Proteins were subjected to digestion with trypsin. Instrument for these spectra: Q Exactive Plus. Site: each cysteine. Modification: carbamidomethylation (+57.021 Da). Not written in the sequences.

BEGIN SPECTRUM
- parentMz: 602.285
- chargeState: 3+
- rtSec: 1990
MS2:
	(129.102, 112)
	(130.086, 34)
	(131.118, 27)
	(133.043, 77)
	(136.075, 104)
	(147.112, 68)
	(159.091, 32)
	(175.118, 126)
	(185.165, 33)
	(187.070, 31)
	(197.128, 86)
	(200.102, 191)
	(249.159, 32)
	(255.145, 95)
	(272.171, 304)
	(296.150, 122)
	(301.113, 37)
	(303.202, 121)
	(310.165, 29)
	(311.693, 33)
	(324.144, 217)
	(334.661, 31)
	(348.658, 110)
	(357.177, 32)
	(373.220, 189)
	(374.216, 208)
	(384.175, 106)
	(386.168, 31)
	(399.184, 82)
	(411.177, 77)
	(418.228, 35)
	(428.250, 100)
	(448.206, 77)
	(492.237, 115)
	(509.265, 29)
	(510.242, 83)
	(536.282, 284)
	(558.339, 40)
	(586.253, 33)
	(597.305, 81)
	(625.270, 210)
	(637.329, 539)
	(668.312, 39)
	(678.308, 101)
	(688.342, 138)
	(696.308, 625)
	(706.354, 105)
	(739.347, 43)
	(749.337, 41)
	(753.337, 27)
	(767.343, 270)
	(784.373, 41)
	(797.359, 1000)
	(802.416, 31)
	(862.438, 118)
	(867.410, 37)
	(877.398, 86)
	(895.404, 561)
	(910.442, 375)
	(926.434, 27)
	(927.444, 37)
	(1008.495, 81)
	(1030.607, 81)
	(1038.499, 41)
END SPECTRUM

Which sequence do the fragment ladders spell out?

Precursor record: m/z 602.285 | charge 3+ | neutral mass 1803.833 Da.

y series, C-terminal residue first, counted from water plus a proton (19.018):
y1 175.118: +156.100 = R
y2 272.171: +97.053 = P
y3 373.220: +101.049 = T
y4 536.282: +163.062 = Y
y5 637.329: +101.047 = T
y6 797.359: +160.030 = C(+57.02)
y7 910.442: +113.083 = L/I
y8 1038.499: +128.057 = Q
Between the last y ion and the whole peptide (MH+): 766.34 = unidentified residues

b ladder, read from the N-terminal end, beginning with a proton (1.007):
b2 324.144: +323.137 = a gap, perhaps H + W
b3 411.177: +87.033 = S
b4 510.242: +99.065 = V
b5 625.270: +115.028 = perhaps D
b6 696.308: +71.038 = A
b7 767.343: +71.035 = A
b8 895.404: +128.061 = Q
b9 1008.495: +113.091 = L/I

These steps get as far as <323.137>SV<115.028>AAQLCTYTPR, leaving the gaps open. L is written for L/I.

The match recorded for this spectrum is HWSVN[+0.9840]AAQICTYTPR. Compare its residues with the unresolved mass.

323.137: HW, 323.138 by calculation
115.028: N[+0.9840], 115.027 by calculation
Total: 1803.836 Da calculated, 1803.833 Da from the precursor.

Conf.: 0.99
Annotated peaks:
133.04  immonium C(cam)
136.08  immonium Y
159.09  immonium W
175.12  y1
187.07  int. N[+0.9840]A
200.10  int. AQ
255.15  y2-NH3
272.17  y2
296.15  a2
310.17  y5-H2O 2+
324.14  b2
348.66  b6 2+
357.18  int. VN[+0.9840]AA
373.22  y3
384.18  b7 2+
386.17  int. N[+0.9840]AAQ
399.18  y6 2+
411.18  b3
448.21  b8 2+
492.24  b4-H2O
510.24  b4
536.28  y4
625.27  b5
637.33  y5
668.31  a6
696.31  b6
739.35  a7
749.34  b7-H2O
767.34  b7
797.36  y6
867.41  a8
877.40  b8-H2O
895.40  b8
910.44  y7
1008.50  b9
1038.50  y8